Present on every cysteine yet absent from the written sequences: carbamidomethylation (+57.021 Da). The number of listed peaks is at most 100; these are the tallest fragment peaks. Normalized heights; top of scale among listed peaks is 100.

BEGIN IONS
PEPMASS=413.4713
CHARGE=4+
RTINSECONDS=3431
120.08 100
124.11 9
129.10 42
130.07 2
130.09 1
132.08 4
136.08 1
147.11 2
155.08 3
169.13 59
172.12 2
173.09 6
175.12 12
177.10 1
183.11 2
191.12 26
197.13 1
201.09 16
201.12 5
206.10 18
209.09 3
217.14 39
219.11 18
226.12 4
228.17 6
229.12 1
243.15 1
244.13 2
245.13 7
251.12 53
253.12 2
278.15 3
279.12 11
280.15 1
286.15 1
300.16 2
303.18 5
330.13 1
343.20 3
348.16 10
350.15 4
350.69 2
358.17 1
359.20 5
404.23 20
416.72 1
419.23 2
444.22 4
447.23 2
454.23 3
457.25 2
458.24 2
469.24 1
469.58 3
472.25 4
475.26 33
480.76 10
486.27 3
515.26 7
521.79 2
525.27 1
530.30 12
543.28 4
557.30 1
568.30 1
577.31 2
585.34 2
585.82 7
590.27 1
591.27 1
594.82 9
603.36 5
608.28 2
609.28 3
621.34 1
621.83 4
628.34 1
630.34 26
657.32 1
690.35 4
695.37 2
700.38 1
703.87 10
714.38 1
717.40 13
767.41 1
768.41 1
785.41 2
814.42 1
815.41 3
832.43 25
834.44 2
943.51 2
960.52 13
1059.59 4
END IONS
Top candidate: IMFAEVKDNKATQR
ID confidence: almost certain
Next best: none found
Modified residues: none; Bonds covered: 12 of 13; Source protein: Uncharacterized protein (LtaPh_2822600, A0A640KM97); Organism: Leishmania tarentolae; Measured neutral mass: 1649.856 Da
Fragment annotation: 175.12 [y(1)], 303.18 [y(2)], 404.23 [y(3)], 475.26 [y(4)], 603.36 [y(5)], 717.40 [y(6)], 359.20 [y(6)++], 832.43 [y(7)], 416.72 [y(7)++], 960.52 [y(8)], 480.76 [y(8)++], 1059.59 [y(9)], 530.30 [y(9)++], 594.82 [y(10)++], 630.34 [y(11)++], 703.87 [y(12)++], 469.58 [y(12)+++], 245.13 [b(2)], 286.15 [y(2)-NH3], 457.25 [y(4)-H2O], 585.34 [y(5)-H2O], 700.38 [y(6)-NH3], 350.69 [y(6)-NH3++], 814.42 [y(7)-H2O], 815.41 [y(7)-NH3], 472.25 [y(8)-NH3++], 521.79 [y(9)-NH3++], 585.82 [y(10)-H2O++], 621.34 [y(11)-H2O++], 621.83 [y(11)-NH3++], 217.14 [a(2)], 155.08 [internal-AT-H2O], 173.09 [internal-AT], 191.12 [internal-FA-CO], 201.09 [internal-AE], 201.12 [internal-EV-CO], 219.11 [internal-FA], 228.17 [internal-VK], 229.12 [internal-EV], 243.15 [internal-NK], 244.13 [internal-KD], 251.12 [internal-MF-CO], 279.12 [internal-MF], 300.16 [internal-AEV], 343.20 [internal-VKD], 348.16 [internal-FAE], 350.15 [internal-MFA], 358.17 [internal-KDN], 486.27 [internal-KDNK], 120.08 [imm. F]

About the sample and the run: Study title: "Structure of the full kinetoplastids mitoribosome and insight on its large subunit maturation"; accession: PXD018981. The study's record names Leishmania tarentolae and Trypanosoma cruzi cruzi. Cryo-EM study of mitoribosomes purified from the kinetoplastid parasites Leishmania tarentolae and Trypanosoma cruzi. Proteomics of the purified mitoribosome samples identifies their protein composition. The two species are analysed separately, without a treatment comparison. Proteins were digested with trypsin. Acquired on Q Exactive.